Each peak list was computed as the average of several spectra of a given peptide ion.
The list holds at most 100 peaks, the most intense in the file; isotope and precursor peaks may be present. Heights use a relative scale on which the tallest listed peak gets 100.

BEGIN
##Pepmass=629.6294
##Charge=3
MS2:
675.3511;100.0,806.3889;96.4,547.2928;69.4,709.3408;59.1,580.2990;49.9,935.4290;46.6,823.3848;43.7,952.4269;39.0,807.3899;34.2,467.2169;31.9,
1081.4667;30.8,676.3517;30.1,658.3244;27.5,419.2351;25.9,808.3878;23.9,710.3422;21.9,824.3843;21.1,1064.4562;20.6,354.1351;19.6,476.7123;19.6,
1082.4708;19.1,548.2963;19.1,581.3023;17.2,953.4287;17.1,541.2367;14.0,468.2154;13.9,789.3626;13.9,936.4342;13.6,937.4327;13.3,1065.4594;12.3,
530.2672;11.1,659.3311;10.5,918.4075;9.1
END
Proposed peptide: SHEILENEEMQQMLR, very high
Modified residues: none
Chemical formula: C77H127N23O28S2
Calculated mass: 1885.8662 Da
Matched intensity: 97%
Bond coverage: 10 of 14
What each peak is:
m/z 419.2351: y3
m/z 547.2928: y4
m/z 675.3511: y5
m/z 806.3889: y6
m/z 935.4290: y7
m/z 354.1351: b3
m/z 467.2169: b4
m/z 580.2990: b5
m/z 709.3408: b6
m/z 823.3848: b7
m/z 952.4269: b8
m/z 476.7123: b8^2
m/z 1081.4667: b9
m/z 541.2367: b9^2
m/z 530.2672: y4-NH3
m/z 658.3244: y5-NH3
m/z 789.3626: y6-NH3
m/z 918.4075: y7-NH3
m/z 468.2154: b4 13C
m/z 548.2963: y4 13C
m/z 581.3023: b5 13C
m/z 659.3311: y5-NH3 13C
m/z 676.3517: y5 13C
m/z 710.3422: b6 13C
m/z 807.3899: y6 13C
m/z 808.3878: y6 13C2
m/z 824.3843: b7 13C
m/z 936.4342: y7 13C
m/z 937.4327: y7 13C2
m/z 953.4287: b8 13C
m/z 1082.4708: b9 13C

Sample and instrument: In terms of species, the sample is from Zea mays. Fragmentation was done with CID.